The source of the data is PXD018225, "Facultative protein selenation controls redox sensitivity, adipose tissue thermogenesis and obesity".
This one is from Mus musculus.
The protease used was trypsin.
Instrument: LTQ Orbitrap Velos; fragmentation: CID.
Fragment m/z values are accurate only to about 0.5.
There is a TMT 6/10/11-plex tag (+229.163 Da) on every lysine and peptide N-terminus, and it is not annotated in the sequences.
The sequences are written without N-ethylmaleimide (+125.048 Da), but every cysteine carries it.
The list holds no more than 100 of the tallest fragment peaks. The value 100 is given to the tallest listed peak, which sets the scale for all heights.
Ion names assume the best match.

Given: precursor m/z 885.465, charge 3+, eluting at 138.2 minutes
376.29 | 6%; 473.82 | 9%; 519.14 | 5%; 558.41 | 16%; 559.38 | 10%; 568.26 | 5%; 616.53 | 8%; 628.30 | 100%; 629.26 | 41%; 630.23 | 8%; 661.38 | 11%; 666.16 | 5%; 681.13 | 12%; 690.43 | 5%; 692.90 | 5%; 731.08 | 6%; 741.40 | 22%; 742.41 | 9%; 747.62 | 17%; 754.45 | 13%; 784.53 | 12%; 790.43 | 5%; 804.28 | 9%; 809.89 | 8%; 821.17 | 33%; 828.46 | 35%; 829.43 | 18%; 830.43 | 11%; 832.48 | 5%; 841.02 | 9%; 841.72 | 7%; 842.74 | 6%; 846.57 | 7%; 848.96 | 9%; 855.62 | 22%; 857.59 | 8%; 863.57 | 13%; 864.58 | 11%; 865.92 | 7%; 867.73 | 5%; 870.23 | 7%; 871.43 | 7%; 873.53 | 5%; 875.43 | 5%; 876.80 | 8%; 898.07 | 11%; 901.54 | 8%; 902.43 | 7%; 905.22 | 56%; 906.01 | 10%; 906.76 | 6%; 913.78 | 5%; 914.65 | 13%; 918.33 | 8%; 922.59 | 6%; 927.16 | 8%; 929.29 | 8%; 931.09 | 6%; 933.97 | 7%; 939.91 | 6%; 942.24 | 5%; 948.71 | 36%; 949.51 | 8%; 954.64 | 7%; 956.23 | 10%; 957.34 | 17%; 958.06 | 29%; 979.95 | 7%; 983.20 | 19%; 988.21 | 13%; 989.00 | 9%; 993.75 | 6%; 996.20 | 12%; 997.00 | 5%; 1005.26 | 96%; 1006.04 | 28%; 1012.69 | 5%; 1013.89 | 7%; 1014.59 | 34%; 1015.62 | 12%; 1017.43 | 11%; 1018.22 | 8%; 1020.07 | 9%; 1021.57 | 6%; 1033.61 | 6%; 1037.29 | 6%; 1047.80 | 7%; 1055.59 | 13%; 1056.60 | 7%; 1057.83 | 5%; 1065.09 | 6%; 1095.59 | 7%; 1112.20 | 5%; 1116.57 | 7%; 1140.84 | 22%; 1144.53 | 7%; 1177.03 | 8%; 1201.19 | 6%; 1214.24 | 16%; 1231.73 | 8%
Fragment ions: 628.30 = y5, 741.40 = y6 +L, 828.46 = y7 +S, 1014.59 = y9 +SV, 558.41 = b3 +TLN, 754.45 = b5 +PV, 901.54 = b6 +F, 747.62 = b11 2+, 821.17 = b12 2+ +F, 855.62 = b13-H2O 2+, 905.22 = b14-H2O 2+, 948.71 = b15-H2O 2+, 1005.26 = b16-H2O 2+, 1231.73 = b9 or b20-H2O 2+, 629.26 = y5 isotope, 742.41 = y6 isotope, 829.43 = y7 isotope, 1015.62 = y9 isotope
Sequence: TLNPVFDQSFDFSVSLPEVQR (prob. 0.99)
Modifications: only the fixed ones
Elemental formula: C118[13C]4H185N28[15N]O37
Calculated mass: 2653.3591 Da
Share of listed intensity explained: 45%
Source protein: Extended synaptotagmin-2 (Esyt2, Q3TZZ7)
Protein positions: 771-791
Taxon: Mus musculus
Neutral mass: 2653.373 Da